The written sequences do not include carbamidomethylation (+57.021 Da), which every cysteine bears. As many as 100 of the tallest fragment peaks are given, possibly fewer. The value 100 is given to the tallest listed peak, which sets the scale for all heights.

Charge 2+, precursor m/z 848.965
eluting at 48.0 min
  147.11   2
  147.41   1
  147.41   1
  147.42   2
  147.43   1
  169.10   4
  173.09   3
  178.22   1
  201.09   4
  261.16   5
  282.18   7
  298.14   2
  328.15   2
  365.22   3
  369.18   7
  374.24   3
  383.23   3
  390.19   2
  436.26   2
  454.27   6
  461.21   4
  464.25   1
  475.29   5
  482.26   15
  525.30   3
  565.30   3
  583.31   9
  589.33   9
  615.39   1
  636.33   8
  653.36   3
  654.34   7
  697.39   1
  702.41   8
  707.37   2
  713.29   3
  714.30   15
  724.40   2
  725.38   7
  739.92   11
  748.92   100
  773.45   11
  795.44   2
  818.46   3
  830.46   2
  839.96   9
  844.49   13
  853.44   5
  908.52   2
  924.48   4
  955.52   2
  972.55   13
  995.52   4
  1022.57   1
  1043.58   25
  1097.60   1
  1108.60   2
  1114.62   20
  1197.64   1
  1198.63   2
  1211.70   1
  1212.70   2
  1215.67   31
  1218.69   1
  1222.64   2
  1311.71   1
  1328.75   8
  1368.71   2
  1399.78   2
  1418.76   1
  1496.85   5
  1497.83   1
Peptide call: AEPALTAAQAALNTLNK (0.99)
Theoretical neutral mass: 1695.9155 Da; Matched intensity: 86%
Fragment assignments: 147.11 is y1, 169.10 is internal PA, 173.09 is a2, 201.09 is b2, 261.16 is y2, 282.18 is internal PAL, 298.14 is b3, 369.18 is b4, 374.24 is y3, 383.23 is internal PALT, 454.27 is a5, 464.25 is b5-H2O, 475.29 is y4, 482.26 is b5, 525.30 is internal PALTAA, 565.30 is b6-H2O, 583.31 is b6, 589.33 is y5, 636.33 is b7-H2O, 654.34 is b7, 697.39 is a8, 702.41 is y6, 707.37 is b8-H2O, 725.38 is b8, 739.92 is y15-H2O++, 748.92 is y15++, 773.45 is y7, 839.96 is p-H2O++, 844.49 is y8, 853.44 is b9, 924.48 is b10, 955.52 is y9-NH3, 972.55 is y9, 995.52 is b11, 1043.58 is y10, 1097.60 is y11-NH3, 1108.60 is b12, 1114.62 is y11, 1198.63 is y12-NH3, 1215.67 is y12, 1222.64 is b13, 1328.75 is y13, 1399.78 is y14, 1418.76 is b15-H2O, 1496.85 is y15

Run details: Experimental condition: run type: standard. Fragmentation: HCD. No biological sample was used; the peptides were synthesised.